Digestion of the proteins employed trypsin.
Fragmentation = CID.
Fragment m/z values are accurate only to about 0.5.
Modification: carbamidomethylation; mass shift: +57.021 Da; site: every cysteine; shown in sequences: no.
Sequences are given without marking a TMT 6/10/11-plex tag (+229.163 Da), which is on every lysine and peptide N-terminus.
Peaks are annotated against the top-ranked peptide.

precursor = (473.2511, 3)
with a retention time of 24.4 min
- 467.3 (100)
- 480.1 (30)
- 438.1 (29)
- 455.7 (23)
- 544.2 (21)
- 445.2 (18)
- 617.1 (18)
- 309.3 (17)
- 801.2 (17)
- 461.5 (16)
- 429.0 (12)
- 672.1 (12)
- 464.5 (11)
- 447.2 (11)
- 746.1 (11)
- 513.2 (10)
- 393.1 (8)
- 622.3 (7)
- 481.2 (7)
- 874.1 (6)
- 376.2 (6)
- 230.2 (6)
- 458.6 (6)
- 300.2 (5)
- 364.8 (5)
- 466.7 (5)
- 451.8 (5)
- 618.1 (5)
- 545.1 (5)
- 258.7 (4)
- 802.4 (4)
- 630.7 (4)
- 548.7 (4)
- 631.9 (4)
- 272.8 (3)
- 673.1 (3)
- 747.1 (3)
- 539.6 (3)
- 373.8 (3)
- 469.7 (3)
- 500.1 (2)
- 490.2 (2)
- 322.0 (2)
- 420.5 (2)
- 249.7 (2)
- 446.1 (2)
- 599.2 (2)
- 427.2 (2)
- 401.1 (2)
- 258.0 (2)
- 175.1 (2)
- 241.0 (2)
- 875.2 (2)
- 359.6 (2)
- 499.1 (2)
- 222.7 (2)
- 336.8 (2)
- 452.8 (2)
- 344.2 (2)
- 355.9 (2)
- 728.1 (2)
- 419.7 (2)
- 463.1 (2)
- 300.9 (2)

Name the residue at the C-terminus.
The residue is arginine (R).

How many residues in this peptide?
Peptide length = 10 residues.

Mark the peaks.
322.0 = y2, 393.1 = y3, 480.1 = y4, 617.1 = y5, 309.3 = y5++, 746.1 = y6, 373.8 = y6++, 874.1 = y7, 438.1 = y7++, 445.2 = b2, 544.2 = b3, 672.1 = b4, 801.2 = b5, 401.1 = b5++, 469.7 = b6++, 513.2 = b7++, 548.7 = b8++, 622.3 = b9++, 429.0 = y7-NH3++ or y7-H2O++, 467.3 = precursor-H2O+++, 446.1 = b2 iso1, 481.2 = y4 iso1, 545.1 = b3 iso1, 618.1 = y5 iso1, 673.1 = b4 iso1, 747.1 = y6 iso1, 875.2 = y7 iso1

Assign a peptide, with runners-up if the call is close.
NTVQEHSAFR
Probability correct: 99%

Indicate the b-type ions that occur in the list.
b2, b3, b4, b5, b6, b7, b8 and b9.

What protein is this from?
Glutamate receptor 3 (Gria3, Q9Z2W9), residues 37 to 46.

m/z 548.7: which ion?
m/z 548.7 = b8++; the first 8 residues (NTVQEHSA), charge 2+.